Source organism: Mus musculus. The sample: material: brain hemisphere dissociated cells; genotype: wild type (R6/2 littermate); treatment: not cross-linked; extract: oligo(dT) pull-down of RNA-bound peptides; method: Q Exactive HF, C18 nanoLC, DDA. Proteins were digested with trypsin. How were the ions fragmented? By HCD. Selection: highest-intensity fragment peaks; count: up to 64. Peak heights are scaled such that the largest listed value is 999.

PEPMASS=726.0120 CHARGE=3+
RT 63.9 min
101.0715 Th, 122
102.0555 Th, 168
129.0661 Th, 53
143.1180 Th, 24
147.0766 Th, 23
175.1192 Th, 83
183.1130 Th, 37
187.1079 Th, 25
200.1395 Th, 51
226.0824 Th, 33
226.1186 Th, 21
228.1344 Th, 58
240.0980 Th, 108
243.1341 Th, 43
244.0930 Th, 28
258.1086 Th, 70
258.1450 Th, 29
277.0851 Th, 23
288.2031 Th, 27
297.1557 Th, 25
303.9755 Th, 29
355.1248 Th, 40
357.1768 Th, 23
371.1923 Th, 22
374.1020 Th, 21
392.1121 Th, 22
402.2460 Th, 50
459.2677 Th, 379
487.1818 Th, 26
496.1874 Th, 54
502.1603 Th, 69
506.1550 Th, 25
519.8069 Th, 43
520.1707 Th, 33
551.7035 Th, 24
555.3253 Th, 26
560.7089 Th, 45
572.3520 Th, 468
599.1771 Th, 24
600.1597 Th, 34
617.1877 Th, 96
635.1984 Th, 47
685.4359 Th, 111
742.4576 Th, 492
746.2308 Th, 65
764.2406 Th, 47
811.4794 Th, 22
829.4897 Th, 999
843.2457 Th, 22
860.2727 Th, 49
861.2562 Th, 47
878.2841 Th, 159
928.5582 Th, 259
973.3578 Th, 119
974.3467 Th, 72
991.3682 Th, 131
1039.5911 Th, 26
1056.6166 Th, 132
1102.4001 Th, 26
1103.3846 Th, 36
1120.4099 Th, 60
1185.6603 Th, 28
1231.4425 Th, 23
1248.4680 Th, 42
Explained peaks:
ion	m/z
y1 +R	175.1192
y2 +L	288.2031
y3 +N	402.2460
y4 +G	459.2677
y5 +I	572.3520
y6 +I	685.4359
y7 +G	742.4576
y8 +S	829.4897
y9 +V	928.5582
y10 +Q	1056.6166
y11 +E	1185.6603
b2 +EN	244.0930
b4 +EM(ox)	520.1707
b5 +D	635.1984
b6 +E	764.2406
b7 +N	878.2841
b8 +L	991.3682
b9 +E	1120.4099
b10 +Q	1248.4680
y5-17	555.3253
y8-18	811.4794
y10-17	1039.5911
y10-18(2+)	519.8069
b2-18	226.0824
b3-18	355.1248
b4-18	502.1603
b5-18	617.1877
b6-18	746.2308
b7-18	860.2727
b7-17	861.2562
b8-18	973.3578
b8-17	974.3467
b9-18	1102.4001
b9-17	1103.3846
b10-17	1231.4425
a1	102.0555
internal VS	187.1079
internal NL-28	200.1395
internal NL	228.1344
internal EQ-18	240.0980
internal LE	243.1341
internal EQ	258.1086
internal SGI	258.1450
internal EM(ox)	277.0851
internal ENL	357.1768
internal LEQ	371.1923
internal EM(ox)D-18	374.1020
internal EM(ox)D	392.1121
internal NEM(ox)D	506.1550
Q immonium	101.0715
Leading candidate: ENEM(ox)DENLEQVSGIIGNLR
Probability: 0.99
Elemental formula: C88H146N26O36S
Theoretical neutral mass: 2175.0114 Da
Matched intensity: 92%
Cleavages seen: 16 of 18
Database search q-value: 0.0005
Taxon: Mus musculus
Precursor neutral mass: 2175.014 Da